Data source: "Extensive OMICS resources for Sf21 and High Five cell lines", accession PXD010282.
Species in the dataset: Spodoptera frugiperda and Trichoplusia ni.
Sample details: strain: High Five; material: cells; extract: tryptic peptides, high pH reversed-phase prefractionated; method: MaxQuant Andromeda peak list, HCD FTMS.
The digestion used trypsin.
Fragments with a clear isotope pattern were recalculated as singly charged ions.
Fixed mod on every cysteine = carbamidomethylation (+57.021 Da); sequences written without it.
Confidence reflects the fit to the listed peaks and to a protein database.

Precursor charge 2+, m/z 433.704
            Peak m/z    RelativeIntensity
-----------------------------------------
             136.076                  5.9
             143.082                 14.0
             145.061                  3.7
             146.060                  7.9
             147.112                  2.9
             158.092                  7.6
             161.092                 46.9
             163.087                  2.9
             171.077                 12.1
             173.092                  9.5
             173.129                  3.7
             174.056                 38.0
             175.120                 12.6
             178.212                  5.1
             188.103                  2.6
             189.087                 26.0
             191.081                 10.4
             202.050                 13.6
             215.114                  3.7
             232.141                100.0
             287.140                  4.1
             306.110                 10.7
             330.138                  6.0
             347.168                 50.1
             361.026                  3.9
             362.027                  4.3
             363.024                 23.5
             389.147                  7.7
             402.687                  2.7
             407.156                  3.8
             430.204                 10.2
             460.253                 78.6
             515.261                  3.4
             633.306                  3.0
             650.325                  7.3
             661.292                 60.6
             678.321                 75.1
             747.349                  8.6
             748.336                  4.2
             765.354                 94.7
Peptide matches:
1. TSW(diox)LDGR (confidence 90%)
Formula: C36H55N11O14
Calculated monoisotopic mass: 865.3930 Da
Explained intensity: 76%
Backbone bonds with an ion: 6 of 6
Neutral mass: 865.393 Da
Order not shown by the fragments: none
Fragment ions: [(158.09, "y1-NH3"), (161.09, "a2"), (171.08, "b2-H2O"), (175.12, "y1"), (189.09, "b2"), (215.11, "y2-NH3"), (232.14, "y2"), (306.11, "int(SW(diox))"), (330.14, "y3-NH3"), (347.17, "y3"), (389.15, "b3-H2O"), (407.16, "b3"), (460.25, "y4"), (661.29, "y5-NH3"), (678.32, "y5"), (747.35, "y6-H2O"), (765.35, "y6")]